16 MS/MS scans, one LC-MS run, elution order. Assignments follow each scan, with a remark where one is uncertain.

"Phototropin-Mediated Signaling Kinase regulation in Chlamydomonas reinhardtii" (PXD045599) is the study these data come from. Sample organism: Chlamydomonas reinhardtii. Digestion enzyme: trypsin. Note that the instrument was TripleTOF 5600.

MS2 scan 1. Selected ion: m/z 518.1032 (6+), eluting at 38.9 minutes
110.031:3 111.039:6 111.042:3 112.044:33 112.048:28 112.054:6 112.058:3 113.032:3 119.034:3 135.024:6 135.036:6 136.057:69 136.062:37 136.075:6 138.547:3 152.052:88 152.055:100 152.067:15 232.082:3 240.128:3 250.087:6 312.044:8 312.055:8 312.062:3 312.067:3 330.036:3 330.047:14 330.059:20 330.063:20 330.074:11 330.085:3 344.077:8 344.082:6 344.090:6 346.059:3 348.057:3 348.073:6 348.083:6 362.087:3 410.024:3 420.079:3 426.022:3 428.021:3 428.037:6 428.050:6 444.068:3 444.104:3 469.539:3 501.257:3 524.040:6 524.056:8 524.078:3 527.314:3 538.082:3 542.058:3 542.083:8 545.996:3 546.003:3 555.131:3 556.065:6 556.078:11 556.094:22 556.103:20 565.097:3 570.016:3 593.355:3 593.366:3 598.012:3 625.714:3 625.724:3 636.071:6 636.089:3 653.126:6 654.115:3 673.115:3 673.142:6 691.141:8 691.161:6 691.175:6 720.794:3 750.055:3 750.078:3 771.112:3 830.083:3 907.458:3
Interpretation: unassigned

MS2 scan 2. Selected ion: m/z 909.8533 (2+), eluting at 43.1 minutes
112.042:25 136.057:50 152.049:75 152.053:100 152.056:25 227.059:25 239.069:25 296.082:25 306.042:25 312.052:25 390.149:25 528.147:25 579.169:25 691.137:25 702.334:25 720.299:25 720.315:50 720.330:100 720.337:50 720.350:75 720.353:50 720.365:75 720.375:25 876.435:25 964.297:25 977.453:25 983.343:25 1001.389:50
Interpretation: EGDEDS[+79.9663]ETGVPSNGMSK [tentative, 40%] or EGDEDSET[+79.9663]GVPSNGMSK [doubtful, 20%]
Marked peaks for the leading candidate: 702.334 is y7-H2O, 720.337 is y7, 876.435 is y9, 977.453 is y10, 1001.389 is b10-H3PO4

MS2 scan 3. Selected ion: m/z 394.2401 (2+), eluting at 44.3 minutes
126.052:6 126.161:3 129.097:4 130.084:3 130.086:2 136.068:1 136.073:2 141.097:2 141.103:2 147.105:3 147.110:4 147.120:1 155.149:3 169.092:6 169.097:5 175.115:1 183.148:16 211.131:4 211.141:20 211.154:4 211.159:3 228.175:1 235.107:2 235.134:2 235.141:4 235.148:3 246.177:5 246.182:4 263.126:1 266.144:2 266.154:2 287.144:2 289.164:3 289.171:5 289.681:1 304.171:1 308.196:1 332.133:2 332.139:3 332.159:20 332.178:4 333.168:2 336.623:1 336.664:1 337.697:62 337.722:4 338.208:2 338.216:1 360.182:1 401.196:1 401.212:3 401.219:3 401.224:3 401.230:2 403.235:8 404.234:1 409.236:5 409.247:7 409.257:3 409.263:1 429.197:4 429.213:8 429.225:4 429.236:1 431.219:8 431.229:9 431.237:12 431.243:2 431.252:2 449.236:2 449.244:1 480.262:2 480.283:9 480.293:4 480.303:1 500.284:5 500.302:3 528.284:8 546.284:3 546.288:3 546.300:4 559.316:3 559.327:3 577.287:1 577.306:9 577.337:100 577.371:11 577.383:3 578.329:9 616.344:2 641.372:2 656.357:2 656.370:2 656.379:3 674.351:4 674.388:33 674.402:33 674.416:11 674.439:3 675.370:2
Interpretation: IPPAYVK [fairly confident, 90%]
Precursor error: +2.1 ppm | Share of listed intensity explained: 54%
Marked peaks: 130.086 is y1-NH3, 141.103 is int. PA-CO, 147.110 is y1, 169.097 is int. PA, 183.148 is a2, 211.141 is b2, 235.107 is int. AY, 246.182 is y2, 289.171 is y5++, 308.196 is b3, 332.159 is int. PAY, 337.697 is y6++, 409.247 is y3, 429.213 is int. PPAY, 431.229 is int. PAYV, 480.283 is y4, 528.284 is int. PPAYV, 577.337 is y5, 641.372 is b6, 674.388 is y6

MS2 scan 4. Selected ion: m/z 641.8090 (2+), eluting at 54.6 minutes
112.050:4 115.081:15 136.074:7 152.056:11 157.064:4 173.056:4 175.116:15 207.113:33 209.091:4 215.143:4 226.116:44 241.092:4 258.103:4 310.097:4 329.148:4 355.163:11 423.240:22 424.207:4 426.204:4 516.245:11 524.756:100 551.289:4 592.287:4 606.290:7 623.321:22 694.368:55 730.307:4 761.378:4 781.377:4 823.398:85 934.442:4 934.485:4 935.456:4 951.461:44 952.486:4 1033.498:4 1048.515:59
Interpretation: unknown

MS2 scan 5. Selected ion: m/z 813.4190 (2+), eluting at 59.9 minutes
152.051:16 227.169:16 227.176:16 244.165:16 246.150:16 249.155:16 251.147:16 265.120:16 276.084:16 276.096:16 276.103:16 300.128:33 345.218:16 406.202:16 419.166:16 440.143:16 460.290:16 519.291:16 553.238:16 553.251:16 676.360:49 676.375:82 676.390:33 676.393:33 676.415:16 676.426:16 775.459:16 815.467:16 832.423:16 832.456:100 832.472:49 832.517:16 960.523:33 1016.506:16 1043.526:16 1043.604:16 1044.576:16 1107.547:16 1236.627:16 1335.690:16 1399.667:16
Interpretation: ILYEM[+15.9949]QGVSETIAR [fairly confident, 90%]
Precursor error: +6.4 ppm | Share of listed intensity explained: 31%
Marked peaks: 227.176 is b2, 406.202 is int. LYE, 460.290 is y4, 519.291 is b4, 553.238 is int. LYEM[+15.9949], 676.360 is y6, 832.456 is y8, 960.523 is y9, 1107.547 is y10, 1399.667 is y12

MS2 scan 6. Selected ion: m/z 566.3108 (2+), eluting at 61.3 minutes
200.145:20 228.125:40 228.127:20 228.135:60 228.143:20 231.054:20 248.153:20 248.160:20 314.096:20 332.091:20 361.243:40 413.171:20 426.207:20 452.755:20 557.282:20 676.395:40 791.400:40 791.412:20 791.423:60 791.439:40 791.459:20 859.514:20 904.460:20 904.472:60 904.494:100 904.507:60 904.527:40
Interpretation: GGIIDDTVITK [fairly confident, 90%]
Precursor error: -9.9 ppm | Share of listed intensity explained: 33%
Marked peaks: 228.135 is b3, 248.160 is y2, 361.243 is y3, 452.755 is y8++, 676.395 is y6, 791.412 is y7, 904.494 is y8

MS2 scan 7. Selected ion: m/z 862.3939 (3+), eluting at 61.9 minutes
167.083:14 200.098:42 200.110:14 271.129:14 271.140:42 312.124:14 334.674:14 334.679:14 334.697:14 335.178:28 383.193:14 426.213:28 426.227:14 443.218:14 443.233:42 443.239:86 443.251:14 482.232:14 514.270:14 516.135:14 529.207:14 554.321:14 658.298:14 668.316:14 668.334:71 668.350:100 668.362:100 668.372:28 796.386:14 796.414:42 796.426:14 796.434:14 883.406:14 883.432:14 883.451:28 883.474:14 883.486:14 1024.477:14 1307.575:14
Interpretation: AQALADSYGM[+15.9949]VDS[+79.9663]PSLSGAPGAPGGGR [tentative, 40%] or AQALADS[+79.9663]YGM[+15.9949]VDSPSLSGAPGAPGGGR [doubtful, 20%] or AQALADSYGM[+15.9949]VDSPS[+79.9663]LSGAPGAPGGGR [doubtful, 15%] or AQALADSY[+79.9663]GM[+15.9949]VDSPSLSGAPGAPGGGR [doubtful, 10%]
Marked peaks for the leading candidate: 271.140 is b3, 334.679 is y8++, 426.213 is y5-NH3, 443.239 is y5, 514.270 is y6, 668.350 is y8, 796.414 is y10, 883.432 is y11, 1307.575 is b13-H3PO4

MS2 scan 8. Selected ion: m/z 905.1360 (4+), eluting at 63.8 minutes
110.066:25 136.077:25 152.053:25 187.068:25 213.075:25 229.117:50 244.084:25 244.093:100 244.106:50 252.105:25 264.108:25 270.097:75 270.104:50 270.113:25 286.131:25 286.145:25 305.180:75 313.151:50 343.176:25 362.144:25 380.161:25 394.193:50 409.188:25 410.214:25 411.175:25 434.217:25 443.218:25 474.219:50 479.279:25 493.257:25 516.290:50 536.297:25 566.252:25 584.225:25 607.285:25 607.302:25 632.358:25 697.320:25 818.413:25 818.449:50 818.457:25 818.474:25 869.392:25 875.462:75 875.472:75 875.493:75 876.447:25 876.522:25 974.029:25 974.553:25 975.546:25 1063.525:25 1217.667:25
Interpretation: AAGGHNVGY[+79.9663]ES[+79.9663]DDSNAGQGLPDGAGGEVGGEVVESAK [doubtful, 20%] or AAGGHNVGYES[+79.9663]DDS[+79.9663]NAGQGLPDGAGGEVGGEVVESAK [doubtful, 20%] or AAGGHNVGY[+79.9663]ESDDS[+79.9663]NAGQGLPDGAGGEVGGEVVESAK [doubtful, 20%]
Marked peaks for the leading candidate: 136.077 is immonium Y, 305.180 is y3, 434.217 is y4, 607.302 is b7, 632.358 is y6, 818.413 is y8, 875.462 is y9

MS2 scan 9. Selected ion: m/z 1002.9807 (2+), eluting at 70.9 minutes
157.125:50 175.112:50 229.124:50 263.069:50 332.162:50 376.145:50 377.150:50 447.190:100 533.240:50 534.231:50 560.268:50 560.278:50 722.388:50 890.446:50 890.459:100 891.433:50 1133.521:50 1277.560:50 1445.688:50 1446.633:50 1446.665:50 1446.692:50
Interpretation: LAIM[+15.9949]DPASGDQPLFNEDR [fairly confident, 90%]
Precursor error: +10.5 ppm | Share of listed intensity explained: 29%
Marked peaks: 533.240 is y4, 560.278 is b5, 890.446 is y7, 1133.521 is y9, 1277.560 is y11, 1445.688 is y13, 1446.692 is y13 isotope

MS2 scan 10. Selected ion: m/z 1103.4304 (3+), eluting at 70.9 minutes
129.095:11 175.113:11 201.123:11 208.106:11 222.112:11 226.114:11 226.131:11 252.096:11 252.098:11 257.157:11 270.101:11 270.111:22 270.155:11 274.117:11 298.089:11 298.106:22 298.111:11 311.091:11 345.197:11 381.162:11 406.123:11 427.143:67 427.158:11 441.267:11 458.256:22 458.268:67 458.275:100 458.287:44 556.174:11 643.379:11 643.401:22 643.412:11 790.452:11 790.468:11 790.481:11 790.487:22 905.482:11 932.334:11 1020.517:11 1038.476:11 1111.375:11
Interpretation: unassigned

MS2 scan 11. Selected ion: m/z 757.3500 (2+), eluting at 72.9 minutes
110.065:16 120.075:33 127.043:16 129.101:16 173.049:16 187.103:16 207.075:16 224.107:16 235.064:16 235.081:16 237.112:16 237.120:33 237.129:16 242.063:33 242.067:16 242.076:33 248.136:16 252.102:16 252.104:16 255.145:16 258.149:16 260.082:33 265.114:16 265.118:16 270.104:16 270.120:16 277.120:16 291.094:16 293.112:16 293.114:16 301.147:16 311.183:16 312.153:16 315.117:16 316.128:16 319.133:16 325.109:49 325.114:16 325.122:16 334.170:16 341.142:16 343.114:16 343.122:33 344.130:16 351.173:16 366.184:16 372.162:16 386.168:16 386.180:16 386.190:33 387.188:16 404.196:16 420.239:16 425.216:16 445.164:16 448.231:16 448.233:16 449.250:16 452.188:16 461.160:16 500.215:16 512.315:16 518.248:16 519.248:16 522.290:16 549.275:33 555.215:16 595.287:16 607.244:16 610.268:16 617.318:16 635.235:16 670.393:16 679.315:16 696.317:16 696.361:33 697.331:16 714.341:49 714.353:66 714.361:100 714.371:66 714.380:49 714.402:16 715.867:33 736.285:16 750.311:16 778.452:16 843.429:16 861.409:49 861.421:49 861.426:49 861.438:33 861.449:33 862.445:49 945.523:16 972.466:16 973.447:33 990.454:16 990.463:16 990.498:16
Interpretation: no peptide assigned

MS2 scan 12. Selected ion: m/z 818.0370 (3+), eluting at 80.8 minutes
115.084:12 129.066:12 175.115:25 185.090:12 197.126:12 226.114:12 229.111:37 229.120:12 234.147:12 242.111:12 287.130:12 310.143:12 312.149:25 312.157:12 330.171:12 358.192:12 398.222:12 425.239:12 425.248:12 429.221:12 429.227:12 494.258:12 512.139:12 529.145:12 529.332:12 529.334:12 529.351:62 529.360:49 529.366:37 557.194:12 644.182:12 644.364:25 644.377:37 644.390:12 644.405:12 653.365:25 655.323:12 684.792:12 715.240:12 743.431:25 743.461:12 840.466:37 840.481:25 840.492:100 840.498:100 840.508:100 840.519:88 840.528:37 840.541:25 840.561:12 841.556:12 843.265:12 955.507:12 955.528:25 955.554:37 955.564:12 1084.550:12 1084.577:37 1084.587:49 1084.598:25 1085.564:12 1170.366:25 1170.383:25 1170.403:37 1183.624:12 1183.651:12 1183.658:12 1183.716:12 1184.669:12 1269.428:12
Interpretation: ASAGAADDS[+79.9663]DNDVVEDPVDLLQR [tentative, 50%] or AS[+79.9663]AGAADDSDNDVVEDPVDLLQR [tentative, 40%]
Marked peaks for the leading candidate: 287.130 is b4, 312.157 is int. DPV, 425.239 is int. PVDL, 529.351 is y4, 644.377 is y5, 743.431 is y6, 840.492 is y7, 955.528 is y8, 1084.577 is y9, 1170.366 is b12, 1183.624 is y10, 1269.428 is b13

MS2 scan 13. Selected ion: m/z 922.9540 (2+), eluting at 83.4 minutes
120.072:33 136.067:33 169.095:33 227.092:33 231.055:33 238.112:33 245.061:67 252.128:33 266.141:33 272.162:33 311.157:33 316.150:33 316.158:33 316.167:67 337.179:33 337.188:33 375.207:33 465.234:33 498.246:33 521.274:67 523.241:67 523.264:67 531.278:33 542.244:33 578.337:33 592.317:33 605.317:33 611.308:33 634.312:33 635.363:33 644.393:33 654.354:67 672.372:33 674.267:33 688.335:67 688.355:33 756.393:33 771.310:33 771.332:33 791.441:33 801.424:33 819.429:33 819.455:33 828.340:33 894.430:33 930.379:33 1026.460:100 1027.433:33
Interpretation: FPAFAATLPTGPPAAADDD [fairly confident, 90%]
Precursor error: +16.6 ppm | Share of listed intensity explained: 16%
Marked peaks: 316.167 is b3, 605.317 is b6, 674.267 is y7, 688.355 is b7-H2O, 771.310 is y8, 801.424 is b8-H2O, 819.429 is b8, 828.340 is y9

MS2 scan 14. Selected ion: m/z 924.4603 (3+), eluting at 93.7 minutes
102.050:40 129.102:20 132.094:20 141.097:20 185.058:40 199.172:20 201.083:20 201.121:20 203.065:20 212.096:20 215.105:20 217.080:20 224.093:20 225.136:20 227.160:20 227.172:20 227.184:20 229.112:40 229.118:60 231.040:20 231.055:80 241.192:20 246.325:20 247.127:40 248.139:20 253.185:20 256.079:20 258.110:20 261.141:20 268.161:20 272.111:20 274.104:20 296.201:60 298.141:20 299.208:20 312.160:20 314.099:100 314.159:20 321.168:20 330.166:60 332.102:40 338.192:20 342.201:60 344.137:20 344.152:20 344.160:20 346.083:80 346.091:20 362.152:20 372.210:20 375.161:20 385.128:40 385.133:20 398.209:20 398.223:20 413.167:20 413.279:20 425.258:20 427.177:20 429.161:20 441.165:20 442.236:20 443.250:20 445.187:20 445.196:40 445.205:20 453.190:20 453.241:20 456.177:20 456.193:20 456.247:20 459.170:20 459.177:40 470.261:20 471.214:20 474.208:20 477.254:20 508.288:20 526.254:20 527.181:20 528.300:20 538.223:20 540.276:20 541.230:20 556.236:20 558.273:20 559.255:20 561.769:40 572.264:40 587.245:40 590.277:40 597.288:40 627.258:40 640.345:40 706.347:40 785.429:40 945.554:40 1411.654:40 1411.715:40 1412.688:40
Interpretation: LLSVDQEGGGPSAAELAAADSELLDDDL [fairly confident, 90%]
Precursor error: +20.1 ppm | Share of listed intensity explained: 12%
Marked peaks: 227.172 is b2, 229.118 is y2-H2O, 247.127 is y2, 296.201 is b3-H2O, 344.137 is y3-H2O, 362.152 is y3, 413.279 is b4, 459.170 is y4-H2O, 528.300 is b5, 1411.654 is b15

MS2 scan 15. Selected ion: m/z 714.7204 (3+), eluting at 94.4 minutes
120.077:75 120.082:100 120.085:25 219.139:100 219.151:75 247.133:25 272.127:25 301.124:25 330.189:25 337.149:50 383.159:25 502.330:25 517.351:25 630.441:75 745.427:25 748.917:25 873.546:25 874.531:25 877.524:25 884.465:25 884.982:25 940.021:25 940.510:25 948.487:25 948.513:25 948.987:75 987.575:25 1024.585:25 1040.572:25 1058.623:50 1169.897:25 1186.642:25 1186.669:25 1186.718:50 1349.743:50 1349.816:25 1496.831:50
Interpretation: not identified

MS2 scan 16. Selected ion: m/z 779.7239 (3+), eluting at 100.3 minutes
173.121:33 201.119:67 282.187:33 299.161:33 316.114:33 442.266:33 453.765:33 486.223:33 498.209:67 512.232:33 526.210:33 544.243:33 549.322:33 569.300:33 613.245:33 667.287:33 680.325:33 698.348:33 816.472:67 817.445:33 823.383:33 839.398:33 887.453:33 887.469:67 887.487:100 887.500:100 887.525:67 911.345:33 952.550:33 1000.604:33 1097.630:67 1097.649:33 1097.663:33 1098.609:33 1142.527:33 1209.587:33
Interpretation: no reliable match